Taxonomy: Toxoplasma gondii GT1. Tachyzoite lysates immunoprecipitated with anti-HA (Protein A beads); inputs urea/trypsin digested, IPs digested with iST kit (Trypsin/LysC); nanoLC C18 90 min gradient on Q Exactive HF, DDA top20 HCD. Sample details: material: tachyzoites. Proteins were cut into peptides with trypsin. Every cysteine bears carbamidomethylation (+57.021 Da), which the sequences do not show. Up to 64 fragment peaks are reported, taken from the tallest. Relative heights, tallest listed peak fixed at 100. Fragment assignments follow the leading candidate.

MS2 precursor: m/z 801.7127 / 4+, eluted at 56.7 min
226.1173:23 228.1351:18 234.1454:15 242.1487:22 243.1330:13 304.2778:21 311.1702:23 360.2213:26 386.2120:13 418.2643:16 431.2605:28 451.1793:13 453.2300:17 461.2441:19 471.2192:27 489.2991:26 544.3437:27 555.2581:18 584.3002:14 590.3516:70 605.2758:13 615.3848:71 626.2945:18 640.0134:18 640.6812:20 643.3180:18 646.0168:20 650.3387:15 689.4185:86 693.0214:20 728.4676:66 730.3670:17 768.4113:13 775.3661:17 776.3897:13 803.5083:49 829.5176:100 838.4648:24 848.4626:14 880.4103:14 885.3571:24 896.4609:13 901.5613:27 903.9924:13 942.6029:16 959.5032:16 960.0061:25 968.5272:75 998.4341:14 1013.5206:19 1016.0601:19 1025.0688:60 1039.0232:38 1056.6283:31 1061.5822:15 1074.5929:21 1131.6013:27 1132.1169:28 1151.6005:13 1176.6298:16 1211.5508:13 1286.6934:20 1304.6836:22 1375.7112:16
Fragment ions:
y3 +NVK: 360.2213
y4 +A: 431.2605
y5 +L: 544.3437
y6 +A: 615.3848
y7 +I: 728.4676
y8 +T: 829.5176
y9 +L: 942.6029
y10 +N: 1056.6283
b2 +QL: 242.1487
b6: 643.3180
b7^2 +K: 386.2120
b12: 1286.6934
b17^2: 903.9924
b18^2 +E: 968.5272
b18^3: 646.0168
b19^2 +L: 1025.0688
b20^2 +V: 1074.5929
b5-17: 555.2581
b6-17: 626.2945
b16-17^2: 838.4648
b18-18^2: 959.5032
b18-17^2: 960.0061
b19-18^2: 1016.0601
internal NL: 228.1351
internal EL: 243.1330
Best candidate: QLCVAAKPPALHPPLVNELVNLTIALANVK - very strong, 99%
Modifications: only the fixed ones
Chemical formula: C146H247N39O39S
Mass error: -1.5 ppm
Cleavages seen: 15 of 29
From protein: Transportin-3 (TGGT1_264830, S7UFS6)
Position in protein: 846-875
Organism: Toxoplasma gondii
Observed mass: 3202.822 Da
Order taken from the database: Q1-L2, C3-A6, P8-H12, P13-N17, N28-K30